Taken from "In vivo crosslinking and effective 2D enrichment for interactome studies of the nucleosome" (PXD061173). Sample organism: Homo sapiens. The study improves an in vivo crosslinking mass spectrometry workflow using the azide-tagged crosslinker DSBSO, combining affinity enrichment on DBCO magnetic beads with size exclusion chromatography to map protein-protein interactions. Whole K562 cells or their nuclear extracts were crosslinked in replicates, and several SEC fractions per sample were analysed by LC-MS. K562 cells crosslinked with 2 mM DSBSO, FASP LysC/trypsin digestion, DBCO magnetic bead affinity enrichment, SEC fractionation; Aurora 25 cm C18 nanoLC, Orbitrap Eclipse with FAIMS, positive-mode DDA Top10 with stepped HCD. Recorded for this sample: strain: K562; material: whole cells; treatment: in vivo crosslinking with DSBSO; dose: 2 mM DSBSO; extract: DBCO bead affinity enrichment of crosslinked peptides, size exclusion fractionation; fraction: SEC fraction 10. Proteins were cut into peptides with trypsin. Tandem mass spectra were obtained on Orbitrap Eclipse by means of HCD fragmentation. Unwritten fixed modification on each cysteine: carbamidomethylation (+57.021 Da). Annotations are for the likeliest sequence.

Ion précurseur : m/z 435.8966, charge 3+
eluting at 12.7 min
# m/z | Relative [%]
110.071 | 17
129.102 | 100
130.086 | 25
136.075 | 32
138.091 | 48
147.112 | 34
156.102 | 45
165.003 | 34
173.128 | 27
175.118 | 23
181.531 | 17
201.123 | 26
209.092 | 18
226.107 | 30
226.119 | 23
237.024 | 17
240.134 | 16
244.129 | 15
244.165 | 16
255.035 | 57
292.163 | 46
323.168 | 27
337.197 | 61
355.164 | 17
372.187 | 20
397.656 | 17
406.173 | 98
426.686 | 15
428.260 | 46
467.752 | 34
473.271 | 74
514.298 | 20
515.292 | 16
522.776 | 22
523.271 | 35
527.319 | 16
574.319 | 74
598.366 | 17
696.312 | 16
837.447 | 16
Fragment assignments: 147.11 -> y1 +K, 837.45 -> y7, 467.75 -> y8++ +P, 244.13 -> b2 +DK, 372.19 -> b3 +Q, 129.10 -> y1-H2O, 130.09 -> y1-NH3, 201.12 -> y2-NH3, 522.78 -> y9-H2O++, 523.27 -> y9-NH3++, 226.12 -> b2-H2O, 355.16 -> b3-NH3, 136.08 -> Imm-Y
Peptide call: DKQPYEQKAAK (probable)
Mods: none
Source protein: High mobility group protein B2 (HMGB2, P26583)
Location: 140-150